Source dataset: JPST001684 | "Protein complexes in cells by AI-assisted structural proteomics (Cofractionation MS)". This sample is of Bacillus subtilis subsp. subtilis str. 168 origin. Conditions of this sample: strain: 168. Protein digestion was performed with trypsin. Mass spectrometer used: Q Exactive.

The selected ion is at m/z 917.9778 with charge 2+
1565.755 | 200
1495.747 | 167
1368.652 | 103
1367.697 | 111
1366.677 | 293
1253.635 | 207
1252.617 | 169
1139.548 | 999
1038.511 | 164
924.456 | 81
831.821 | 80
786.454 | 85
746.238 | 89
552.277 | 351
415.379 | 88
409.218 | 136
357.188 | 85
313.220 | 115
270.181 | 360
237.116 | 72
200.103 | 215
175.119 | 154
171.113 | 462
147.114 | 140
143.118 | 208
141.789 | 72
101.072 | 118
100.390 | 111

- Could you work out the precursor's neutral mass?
  Neutral mass = 2 × (m/z − 1.00728) = 1833.941 Da.

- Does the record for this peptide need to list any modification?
  Yes - methylation on E13.

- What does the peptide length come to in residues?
  Peptide length = 16 residues.

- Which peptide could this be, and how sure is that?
  - GIVAQNLTNMQIE[Methyl]SFR, 90%

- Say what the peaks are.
  1139.55: y9; 171.11: b2; 270.18: b3; 552.28: y4; 1366.68: y11; 200.10: internal AQ; 143.12: a2; 1565.76: y13; 1252.62: y10; 1495.75: b14-H2O; 1038.51: y8; 175.12: y1; 409.22: y3; 924.46: y7

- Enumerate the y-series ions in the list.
  y1, y3, y4, y7, y8, y9, y10, y11 and y13.

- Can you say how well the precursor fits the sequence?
  Compared with the calculated m/z (917.9776), the error amounts to +0.2 ppm.